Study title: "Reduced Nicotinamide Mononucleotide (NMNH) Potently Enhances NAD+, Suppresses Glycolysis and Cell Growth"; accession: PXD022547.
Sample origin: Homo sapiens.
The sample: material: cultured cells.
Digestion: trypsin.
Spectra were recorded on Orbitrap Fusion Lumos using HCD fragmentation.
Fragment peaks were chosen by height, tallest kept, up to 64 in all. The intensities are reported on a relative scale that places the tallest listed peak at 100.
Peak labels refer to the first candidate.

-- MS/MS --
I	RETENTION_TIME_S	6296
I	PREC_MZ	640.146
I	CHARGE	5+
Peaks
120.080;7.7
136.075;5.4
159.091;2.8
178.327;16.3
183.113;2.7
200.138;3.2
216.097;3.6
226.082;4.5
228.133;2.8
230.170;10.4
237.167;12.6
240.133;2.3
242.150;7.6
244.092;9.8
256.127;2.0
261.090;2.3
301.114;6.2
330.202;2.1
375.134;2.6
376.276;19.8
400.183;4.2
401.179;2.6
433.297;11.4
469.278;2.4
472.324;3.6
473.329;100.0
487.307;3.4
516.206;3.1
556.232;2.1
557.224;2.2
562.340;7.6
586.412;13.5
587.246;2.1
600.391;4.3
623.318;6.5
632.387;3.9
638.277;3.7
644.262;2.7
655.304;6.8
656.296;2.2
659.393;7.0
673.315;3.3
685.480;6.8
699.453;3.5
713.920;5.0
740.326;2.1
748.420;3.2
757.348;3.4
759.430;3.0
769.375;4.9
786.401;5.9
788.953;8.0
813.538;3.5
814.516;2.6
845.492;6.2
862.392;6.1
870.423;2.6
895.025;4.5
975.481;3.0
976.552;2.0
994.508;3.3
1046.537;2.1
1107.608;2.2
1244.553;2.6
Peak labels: 200.138 (int(NI-CO)) | 216.097 (a2) | 226.082 (b2-H2O) | 228.133 (int(NI)) | 230.170 (whole tag) | 237.167 (y2++) | 242.150 (int(QL)) | 244.092 (b2) | 261.090 (int(ME)) | 301.114 (b3) | 375.134 (int(MEN)) | 376.276 (y1) | 400.183 (b4) | 473.329 (y2) | 556.232 (b6-H2O) | 557.224 (b6-NH3) | 586.412 (y3) | 655.304 (b7-H2O) | 673.315 (b7) | 685.480 (y4) | 769.375 (b8-NH3) | 786.401 (b8) | 813.538 (y5)
Sequences that fit:
1) NEGVSSVLLGASNADQLMENIGAIQVLPK(+229.16)	fairly confident, 90%
PTMs: a TMT 6/10/11-plex tag on K29; Chemical formula: C135[13C]4H235N36[15N]O46S; Monoisotopic mass: 3195.7012 Da; Explained intensity: 58%; Cleavages seen: 10 of 28; Order taken from the database: N1-E2, S5-V7, L9-I24